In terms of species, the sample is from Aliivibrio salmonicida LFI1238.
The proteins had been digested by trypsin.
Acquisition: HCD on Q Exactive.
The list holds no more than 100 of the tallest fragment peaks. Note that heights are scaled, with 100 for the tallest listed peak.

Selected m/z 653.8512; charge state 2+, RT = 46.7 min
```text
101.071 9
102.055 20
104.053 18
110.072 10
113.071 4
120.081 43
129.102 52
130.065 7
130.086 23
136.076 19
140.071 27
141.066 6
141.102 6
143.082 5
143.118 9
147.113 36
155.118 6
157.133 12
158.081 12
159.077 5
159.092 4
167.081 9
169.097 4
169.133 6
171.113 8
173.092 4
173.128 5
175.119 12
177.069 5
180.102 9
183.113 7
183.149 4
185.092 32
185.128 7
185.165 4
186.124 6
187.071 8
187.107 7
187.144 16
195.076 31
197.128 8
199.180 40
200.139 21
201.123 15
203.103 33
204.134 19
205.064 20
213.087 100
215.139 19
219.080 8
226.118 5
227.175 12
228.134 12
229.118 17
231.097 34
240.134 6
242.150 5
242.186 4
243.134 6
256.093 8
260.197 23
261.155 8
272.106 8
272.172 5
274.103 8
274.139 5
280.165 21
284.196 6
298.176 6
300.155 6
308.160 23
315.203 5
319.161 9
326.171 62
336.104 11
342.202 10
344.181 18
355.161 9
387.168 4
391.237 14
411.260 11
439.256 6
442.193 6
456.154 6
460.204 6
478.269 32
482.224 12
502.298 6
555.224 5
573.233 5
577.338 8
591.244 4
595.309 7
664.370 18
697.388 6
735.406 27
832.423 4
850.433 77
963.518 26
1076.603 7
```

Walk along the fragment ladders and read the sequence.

Since the precursor at m/z 653.8512 has charge 2+, its neutral mass is 1305.688 Da.

The y ladder begins at 19.018 (water plus a proton) and is read from the C-terminus:
y1 147.113: +128.095 = K
y2 260.197: +113.084 = L/I
y3 391.237: +131.040 = M
y4 478.269: +87.032 = S
y5 577.338: +99.069 = V
y6 664.370: +87.032 = S
y7 735.406: +71.036 = A
y8 850.433: +115.027 = D
y9 963.518: +113.085 = L/I
y10 1076.603: +113.085 = L/I
Last y ion to MH+: 230.09 = a gap that could be E + T, or M + V

The b-ion series, read from the N-terminus, with a start of 1.007 (one proton):
b2 231.097: +230.090 = a gap that could be E + T, or M + V
b3 344.181: +113.084 = L/I

Reading, N- to C-terminus: {230.090}LLDASVSMLK (unresolved stretches are given as masses). Mass does not tell L from I, so L stands for either.

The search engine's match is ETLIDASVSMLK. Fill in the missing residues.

ET accounts for the 230.090 gap (calc. 230.090).
The peptide's calculated mass is 1305.685 Da.

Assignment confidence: confident
Labelled peaks: 213.087: b2-H2O, 850.433: y8, 326.171: b3-H2O, 129.102: y1-H2O, 199.180: int. LI-CO, 147.113: y1, 231.097: b2, 203.103: a2, 478.269: y4, 735.406: y7, 963.518: y9, 130.086: y1-NH3, 260.197: y2, 102.055: a1, 215.139: int. TL, 104.053: immonium M, 664.370: y6, 344.181: b3, 229.118: int. ID, 187.144: int. TL-CO, 201.123: int. ID-CO, 391.237: y3, 227.175: int. LI, 342.202: int. LID, 577.338: y5, 256.093: int. DAS-H2O, 187.071: int. DA, 274.103: int. DAS, 197.128: int. TL-H2O, 219.080: int. SM, 187.107: int. SV, 1076.603: y10, 141.066: int. AS-H2O, 300.155: int. IDA, 439.256: b4-H2O, 159.077: int. AS, 274.139: int. SVS, 169.097: int. SV-H2O, 242.186: y2-H2O, 832.423: y8-H2O